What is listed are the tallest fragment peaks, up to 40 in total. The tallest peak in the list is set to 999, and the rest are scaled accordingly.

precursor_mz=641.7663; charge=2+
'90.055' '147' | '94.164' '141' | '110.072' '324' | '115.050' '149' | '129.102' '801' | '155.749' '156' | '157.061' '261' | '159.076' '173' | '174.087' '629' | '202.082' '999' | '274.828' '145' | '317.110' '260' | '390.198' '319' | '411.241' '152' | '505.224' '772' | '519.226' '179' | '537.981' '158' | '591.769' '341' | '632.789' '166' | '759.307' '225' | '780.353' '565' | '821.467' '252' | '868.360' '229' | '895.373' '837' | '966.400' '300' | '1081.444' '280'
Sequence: NSDADFQN(deam)NEK, very likely
Precursor error: +5.5 ppm | Matched intensity: 61% | Source protein: E3 SUMO-protein ligase NSE2 (NSMCE2, Q96MF7) | Position in protein: 115-125 | Protein's organism: Homo sapiens | Order not shown by the fragments: N1-S2, F6-Q7, N9-K11
What each peak is: 129.10 = y1-H2O, 174.09 = a2, 202.08 = b2, 317.11 = b3, 390.20 = y3, 505.22 = y4, 780.35 = y6, 895.37 = y7, 1081.44 = y9

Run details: The sample comes from Homo sapiens. Experimental condition: strain: U2OS; treatment: hydroxyurea; time: 24 h; extract: His10-SUMO-2 conjugate purification (denaturing). Protease used: trypsin. Fragment ions were generated by HCD.